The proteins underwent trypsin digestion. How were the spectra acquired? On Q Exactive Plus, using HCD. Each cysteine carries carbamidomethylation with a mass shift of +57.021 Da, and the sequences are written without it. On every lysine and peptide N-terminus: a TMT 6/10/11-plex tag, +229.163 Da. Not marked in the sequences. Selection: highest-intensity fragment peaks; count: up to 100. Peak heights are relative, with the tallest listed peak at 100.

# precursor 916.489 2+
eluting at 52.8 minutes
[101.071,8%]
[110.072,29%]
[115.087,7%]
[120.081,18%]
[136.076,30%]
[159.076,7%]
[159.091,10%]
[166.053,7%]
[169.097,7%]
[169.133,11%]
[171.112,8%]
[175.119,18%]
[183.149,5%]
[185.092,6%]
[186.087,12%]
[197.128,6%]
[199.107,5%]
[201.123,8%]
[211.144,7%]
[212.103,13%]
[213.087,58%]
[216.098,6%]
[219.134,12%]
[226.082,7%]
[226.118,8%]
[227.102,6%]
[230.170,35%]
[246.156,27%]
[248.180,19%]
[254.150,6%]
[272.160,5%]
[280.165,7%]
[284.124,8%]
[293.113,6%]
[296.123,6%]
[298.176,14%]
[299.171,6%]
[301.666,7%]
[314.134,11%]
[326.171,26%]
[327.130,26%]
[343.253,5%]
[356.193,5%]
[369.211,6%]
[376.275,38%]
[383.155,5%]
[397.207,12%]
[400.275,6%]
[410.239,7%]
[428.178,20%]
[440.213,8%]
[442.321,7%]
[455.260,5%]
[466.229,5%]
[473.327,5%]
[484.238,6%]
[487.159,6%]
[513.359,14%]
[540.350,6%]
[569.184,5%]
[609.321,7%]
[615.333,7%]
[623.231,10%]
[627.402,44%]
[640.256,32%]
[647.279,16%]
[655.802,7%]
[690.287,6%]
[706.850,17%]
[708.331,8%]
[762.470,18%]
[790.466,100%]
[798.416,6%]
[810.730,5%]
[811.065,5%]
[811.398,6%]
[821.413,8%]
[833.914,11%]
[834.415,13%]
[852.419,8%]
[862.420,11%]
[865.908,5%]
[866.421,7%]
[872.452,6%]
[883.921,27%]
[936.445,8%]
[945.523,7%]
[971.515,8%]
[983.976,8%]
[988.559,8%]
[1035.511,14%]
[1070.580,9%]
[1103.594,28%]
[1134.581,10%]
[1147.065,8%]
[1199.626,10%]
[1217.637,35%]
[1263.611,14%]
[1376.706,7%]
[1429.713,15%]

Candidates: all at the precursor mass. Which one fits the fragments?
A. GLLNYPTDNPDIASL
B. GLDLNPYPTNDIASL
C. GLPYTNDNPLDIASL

Answer: A, GLLNYPTDNPDIASL. Series b and y, matched ions: 10 for A, 3 for B and 3 for C.

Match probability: 99%
Ion assignments: [(790.466, "b5"), (627.402, "b4"), (230.170, "intact tag"), (1217.637, "b9"), (640.256, "internal PTDNPD"), (136.076, "Y immonium"), (1103.594, "b8"), (327.130, "internal DNP"), (326.171, "internal PDI"), (428.178, "internal PTDN"), (762.470, "a5"), (1429.713, "b11"), (513.359, "b3"), (219.134, "y2"), (397.207, "internal PDIA"), (314.134, "internal PTD"), (1199.626, "b9-H2O"), (440.213, "internal NPDI"), (201.123, "y2-H2O"), (988.559, "b7"), (615.333, "y6"), (296.123, "internal PTD-H2O"), (400.275, "b2"), (484.238, "internal PDIAS"), (272.160, "y3-H2O")]